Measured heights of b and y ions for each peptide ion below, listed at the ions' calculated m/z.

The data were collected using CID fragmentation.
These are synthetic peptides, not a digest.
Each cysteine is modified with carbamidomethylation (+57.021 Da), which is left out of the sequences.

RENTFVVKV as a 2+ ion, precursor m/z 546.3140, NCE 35
246.181	170 (y2)
324.659	20 (b5^2)
345.250	90 (y3)
374.193	30 (b6^2)
444.318	30 (y4)
487.775	30 (b8^2)
501.242	20 (b4)
591.386	10 (y5)
648.310	90 (b5)
747.378	500 (b6)
846.447	1000 (b7)
974.542	30 (b8)

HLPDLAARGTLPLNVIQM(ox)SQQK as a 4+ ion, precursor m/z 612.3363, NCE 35
251.150	20 (b2)
275.171	30 (y2)
383.182	60 (y6^2)
403.230	20 (y3)
414.903	40 (b12^3)
439.724	160 (y7^2)
452.598	20 (b13^3)
463.230	20 (b4)
466.259	10 (b9^2)
489.258	50 (y8^2)
490.262	210 (y4)
516.783	10 (b10^2)
523.635	1000 (b15^3)
546.279	120 (y9^2)
561.330	530 (b16^3)
573.325	300 (b11^2)
576.314	50 (b5)
600.665	120 (y16^3)
602.821	130 (y10^2)
604.016	240 (b17^3)
621.851	20 (b12^2)
637.297	170 (y5)
647.351	20 (b6)
651.348	20 (y11^2)
653.028	450 (b18^3)
678.393	160 (b13^2)
682.038	130 (b19^3)
700.381	30 (y19^3)
707.890	20 (y12^2)
718.388	50 (b7)
724.725	80 (b20^3)
732.732	40 (y20^3)
735.415	650 (b14^2)
758.414	10 (y13^2)
765.356	470 (y6)
767.411	300 (b21^3)
784.949	820 (b15^2)
841.491	200 (b16^2)
878.440	190 (y7)
905.520	60 (b17^2)
977.508	30 (y8)
979.038	20 (b18^2)
1022.554	10 (b19^2)

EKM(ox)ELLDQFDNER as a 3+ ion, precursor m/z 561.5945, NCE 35
175.119	20 (y1)
267.119	10 (y4^2)
304.162	60 (y2)
324.157	20 (b5^2)
340.654	230 (y5^2)
380.699	70 (b6^2)
405.180	270 (b3)
418.204	200 (y3)
438.213	160 (b7^2)
462.196	850 (y7^2)
502.242	180 (b8^2)
518.738	360 (y8^2)
533.231	1000 (y4)
534.223	280 (b4)
575.280	140 (y9^2)
633.290	60 (b10^2)
639.802	30 (y10^2)
647.307	70 (b5)
680.300	940 (y5)
690.311	20 (b11^2)
713.319	60 (y11^2)
754.832	30 (b12^2)
760.391	180 (b6)
777.367	10 (y12^2)
808.358	230 (y6)
875.418	110 (b7)
923.385	240 (y7)
1003.477	40 (b8)

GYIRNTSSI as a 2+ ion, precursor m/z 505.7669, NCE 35
219.134	550 (y2)
221.092	150 (b2)
306.166	190 (y3)
334.176	110 (b3)
353.188	10 (b6^2)
395.725	130 (y7^2)
396.704	60 (b7^2)
407.214	50 (y4)
440.220	530 (b8^2)
477.256	40 (y8^2)
490.277	260 (b4)
521.257	100 (y5)
604.320	80 (b5)
677.358	410 (y6)
705.368	510 (b6)
790.442	370 (y7)
792.400	1000 (b7)
879.432	740 (b8)

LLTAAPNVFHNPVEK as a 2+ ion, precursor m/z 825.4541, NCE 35
328.223	26 (b3)
399.260	38 (b4)
470.297	77 (b5)
472.277	115 (y4)
532.798	13 (b10^2)
567.350	26 (b6)
586.320	90 (y5)
589.819	13 (b11^2)
590.809	154 (y10^2)
626.328	115 (y11^2)
638.346	26 (b12^2)
661.846	128 (y12^2)
681.393	13 (b7)
687.880	38 (b13^2)
712.370	308 (y13^2)
723.378	128 (y6)
752.401	51 (b14^2)
768.912	103 (y14^2)
780.461	115 (b8)
870.447	154 (y7)
927.530	26 (b9)
969.515	26 (y8)
1064.589	90 (b10)
1083.558	38 (y9)
1178.632	103 (b11)
1180.611	1000 (y10)
1251.648	128 (y11)
1322.685	38 (y12)
1374.753	38 (b13)
1423.733	38 (y13)
1503.795	64 (b14)

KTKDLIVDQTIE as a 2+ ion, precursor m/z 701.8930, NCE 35
230.150	30 (b2)
261.145	70 (y2)
358.245	40 (b3)
362.192	30 (y3)
399.758	10 (b7^2)
457.271	30 (b8^2)
473.272	90 (b4)
490.251	160 (y4)
521.301	40 (b9^2)
571.824	260 (b10^2)
586.356	190 (b5)
587.322	80 (y10^2)
605.278	240 (y5)
628.366	1000 (b11^2)
637.846	60 (y11^2)
798.508	600 (b7)
817.430	50 (y7)
913.535	600 (b8)
930.514	80 (y8)
1041.594	180 (b9)
1045.541	20 (y9)
1142.642	210 (b10)
1173.636	30 (y10)
1255.726	30 (b11)
1274.684	70 (y11)

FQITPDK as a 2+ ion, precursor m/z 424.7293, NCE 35
147.113	10 (y1)
276.134	620 (b2)
351.195	40 (y6^2)
359.193	100 (y3)
389.218	110 (b3)
460.240	230 (y4)
490.266	50 (b4)
573.324	1000 (y5)
701.383	40 (y6)
702.346	30 (b6)

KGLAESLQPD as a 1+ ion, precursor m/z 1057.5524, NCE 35
499.287	50 (b5)
586.320	30 (b6)
699.404	160 (b7)
827.462	1000 (b8)
924.515	30 (b9)

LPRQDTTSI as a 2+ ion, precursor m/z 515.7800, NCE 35
211.144	20 (b2)
219.134	505 (y2)
320.182	111 (y3)
356.193	20 (b6^2)
367.245	111 (b3)
406.717	121 (b7^2)
410.712	51 (y7^2)
421.229	71 (y4)
450.233	717 (b8^2)
459.238	646 (y8^2)
495.304	51 (b4)
610.331	232 (b5)
664.315	30 (y6)
711.378	323 (b6)
812.426	1000 (b7)
820.416	71 (y7)
899.458	333 (b8)
917.469	101 (y8)